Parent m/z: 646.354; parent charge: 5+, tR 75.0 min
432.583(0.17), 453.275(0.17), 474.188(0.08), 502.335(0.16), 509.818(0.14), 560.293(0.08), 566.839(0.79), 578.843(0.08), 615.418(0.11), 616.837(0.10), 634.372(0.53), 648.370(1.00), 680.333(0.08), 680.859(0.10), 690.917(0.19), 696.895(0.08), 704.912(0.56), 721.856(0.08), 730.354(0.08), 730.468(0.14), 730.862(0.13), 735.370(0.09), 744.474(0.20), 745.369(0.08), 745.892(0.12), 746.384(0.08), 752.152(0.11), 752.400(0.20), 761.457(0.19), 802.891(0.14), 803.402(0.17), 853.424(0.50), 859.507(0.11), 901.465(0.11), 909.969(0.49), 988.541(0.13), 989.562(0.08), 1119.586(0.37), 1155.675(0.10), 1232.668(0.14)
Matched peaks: 648.370 -> b11^2 | 566.839 -> b10^2 | 704.912 -> b12^2 | 853.424 -> y14^2 | 909.969 -> y15^2 | 1119.586 -> y9 | 744.474 -> y6 | 761.457 -> b13^2 | 432.583 -> b11^3 | 453.275 -> b8^2 | 509.818 -> b9^2 | 1232.668 -> y10 | 988.541 -> y8 | 859.507 -> y7 | 680.859 -> y11^2 | 616.837 -> y10^2 | 560.293 -> y9^2
Ranked matches:
  RRKPAPAQLNYLLTDEQIMEDLRTLNK isolated at M+1 - strong
Mods: none
Molecular formula: C140H236N42O43S
Calculated mass: 3225.7292 Da
Matched intensity: 63%
Bonds covered: 12 of 26
From protein: Sin3 histone deacetylase corepressor complex component SDS3 (SUDS3, Q9H7L9)
Position in protein: 199-225
Protein's organism: Homo sapiens

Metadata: The biological material was derived from Homo sapiens. Experimental condition: strain: U2OS; treatment: hydroxyurea; time: 24 h; extract: His10-SUMO-2 conjugate purification (denaturing). The proteins were cleaved with trypsin. The peptide ions were fragmented by HCD.